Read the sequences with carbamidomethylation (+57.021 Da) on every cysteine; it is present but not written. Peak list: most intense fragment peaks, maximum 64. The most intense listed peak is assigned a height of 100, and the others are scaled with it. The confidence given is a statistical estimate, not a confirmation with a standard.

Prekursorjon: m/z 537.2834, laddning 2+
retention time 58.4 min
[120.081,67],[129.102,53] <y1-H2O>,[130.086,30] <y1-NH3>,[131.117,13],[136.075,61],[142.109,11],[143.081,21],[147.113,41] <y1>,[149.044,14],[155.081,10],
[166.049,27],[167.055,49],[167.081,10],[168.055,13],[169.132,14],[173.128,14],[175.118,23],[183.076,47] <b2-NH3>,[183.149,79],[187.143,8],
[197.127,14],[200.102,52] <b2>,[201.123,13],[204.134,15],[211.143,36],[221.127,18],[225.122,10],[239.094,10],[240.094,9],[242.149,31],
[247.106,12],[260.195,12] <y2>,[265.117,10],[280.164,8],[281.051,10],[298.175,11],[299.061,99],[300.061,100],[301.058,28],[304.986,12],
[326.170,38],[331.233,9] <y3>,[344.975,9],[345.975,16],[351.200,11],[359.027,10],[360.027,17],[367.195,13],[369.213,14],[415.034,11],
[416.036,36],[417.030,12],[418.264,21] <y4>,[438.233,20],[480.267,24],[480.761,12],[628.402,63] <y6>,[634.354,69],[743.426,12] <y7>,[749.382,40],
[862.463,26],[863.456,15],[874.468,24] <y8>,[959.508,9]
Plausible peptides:
#1 AQMDPLSALK	99%
Molecular formula: C46H80N12O15S
Calculated mass: 1072.5587 Da
Explained intensity: 22%
Bond coverage: 7 of 9
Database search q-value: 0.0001
Order taken from the database: A1-Q2, P5-L6

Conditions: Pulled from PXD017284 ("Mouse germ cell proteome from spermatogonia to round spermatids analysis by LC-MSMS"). Sample source (organism): Mus musculus. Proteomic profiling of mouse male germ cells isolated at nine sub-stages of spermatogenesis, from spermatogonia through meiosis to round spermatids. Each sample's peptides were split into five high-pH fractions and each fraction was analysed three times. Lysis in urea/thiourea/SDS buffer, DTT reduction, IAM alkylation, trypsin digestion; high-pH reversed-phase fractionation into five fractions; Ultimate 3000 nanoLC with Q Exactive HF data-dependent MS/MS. Sample details: material: male germ cells; fraction: fraction 3. Digestion: trypsin. Run on Q Exactive HF, fragmented with HCD.